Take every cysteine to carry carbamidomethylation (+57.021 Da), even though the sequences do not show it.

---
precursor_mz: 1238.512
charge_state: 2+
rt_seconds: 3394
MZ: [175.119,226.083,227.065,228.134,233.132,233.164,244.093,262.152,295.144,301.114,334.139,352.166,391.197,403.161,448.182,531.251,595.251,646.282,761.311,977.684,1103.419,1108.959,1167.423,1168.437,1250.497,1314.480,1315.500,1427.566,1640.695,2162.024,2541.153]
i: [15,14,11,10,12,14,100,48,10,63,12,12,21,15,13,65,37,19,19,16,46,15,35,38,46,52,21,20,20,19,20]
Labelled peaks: 175.119 = y(1); 262.152 = y(2); 391.197 = y(3); 244.093 = b(2); 301.114 = b(3); 448.182 = b(4); 595.251 = b(5); 531.251 = y(5)-CH4SO; 646.282 = y(6)-CH4SO; 761.311 = y(7)-CH4SO; 1167.423 = y(11)-CH4SO; 226.083 = b(2)-H2O; 227.065 = b(2)-NH3; 334.139 = int. EGF; 352.166 = int. GFF; 1168.437 = y(11)-CH4SO M+1
Peptide: NEGFFLNYLFSGM[+15.9949]DDDGM[+15.9949]ESR - 90%
Formula: C106H150N26O39S2

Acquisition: Biological source: Homo sapiens. Conditions of this sample: strain: Flp-In T-REx HEK293; material: cell lysate; genotype: stable expression of EGFP-CALCOCO1; treatment: bait: EGFP-CALCOCO1; extract: GFP immunoprecipitate. Proteins were digested with trypsin. The instrument in this experiment was Q Exactive; ions were fragmented by HCD.